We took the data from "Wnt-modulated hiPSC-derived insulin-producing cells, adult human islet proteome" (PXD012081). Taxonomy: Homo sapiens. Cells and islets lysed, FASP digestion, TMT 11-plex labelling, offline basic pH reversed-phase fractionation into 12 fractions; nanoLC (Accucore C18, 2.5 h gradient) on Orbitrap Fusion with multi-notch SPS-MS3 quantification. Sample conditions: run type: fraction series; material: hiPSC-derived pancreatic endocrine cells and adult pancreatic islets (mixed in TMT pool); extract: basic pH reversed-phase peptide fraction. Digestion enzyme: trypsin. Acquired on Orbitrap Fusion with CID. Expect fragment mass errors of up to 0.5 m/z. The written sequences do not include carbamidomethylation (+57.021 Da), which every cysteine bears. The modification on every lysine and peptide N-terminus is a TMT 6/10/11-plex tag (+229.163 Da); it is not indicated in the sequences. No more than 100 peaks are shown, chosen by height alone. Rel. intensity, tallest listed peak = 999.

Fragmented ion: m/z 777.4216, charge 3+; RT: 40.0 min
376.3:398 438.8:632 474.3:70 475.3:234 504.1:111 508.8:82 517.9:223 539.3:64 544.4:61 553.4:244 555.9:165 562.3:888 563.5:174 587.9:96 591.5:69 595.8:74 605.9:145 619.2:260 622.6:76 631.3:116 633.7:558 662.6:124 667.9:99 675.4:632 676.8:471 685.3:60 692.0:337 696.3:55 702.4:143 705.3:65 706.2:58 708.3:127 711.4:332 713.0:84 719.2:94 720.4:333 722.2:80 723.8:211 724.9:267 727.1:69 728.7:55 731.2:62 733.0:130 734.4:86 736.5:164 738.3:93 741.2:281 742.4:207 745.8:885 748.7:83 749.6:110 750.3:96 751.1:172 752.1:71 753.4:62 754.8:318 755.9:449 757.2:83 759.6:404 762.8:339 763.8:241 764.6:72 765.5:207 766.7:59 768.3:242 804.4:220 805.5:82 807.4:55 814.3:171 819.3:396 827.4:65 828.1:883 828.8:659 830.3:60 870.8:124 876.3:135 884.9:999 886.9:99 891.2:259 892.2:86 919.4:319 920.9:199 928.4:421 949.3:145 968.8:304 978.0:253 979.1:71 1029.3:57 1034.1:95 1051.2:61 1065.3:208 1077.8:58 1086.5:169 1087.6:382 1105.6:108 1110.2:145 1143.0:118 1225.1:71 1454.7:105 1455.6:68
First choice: KSSDASACSSSEISVK (almost certain, 99%)
Mods: only the fixed ones
Elemental formula: C88[13C]12H171N22[15N]3O35S
From protein: Isoform 5 of cAMP-dependent protein kinase catalytic subunit beta (PRKACB, P22694-5)
Protein's organism: Homo sapiens
Measured neutral mass: 2329.243 Da
Stretches of unproven order: K1-D4
Assignments:
ion	m/z
y_1	376.3
b_4²⁺	438.8
b_5²⁺	474.3
y_2	475.3
b_6²⁺	517.9
b_7²⁺	553.4
y_3	562.3
y_3 isotope	563.5
b_8²⁺	633.7
b_9-H2O²⁺	667.9
y_4	675.4
b_9²⁺	676.8
y_11²⁺	692.0
b_10-H2O²⁺	711.4
b_10²⁺	720.4
y_5	804.4
y_5 isotope	805.5
y_14²⁺ or b_12²⁺	828.8
b_13²⁺	884.9
b_14²⁺	928.4
b_15²⁺	978.0
b_7-H2O	1087.6
b_7	1105.6
y_12	1454.7
y_12 isotope	1455.6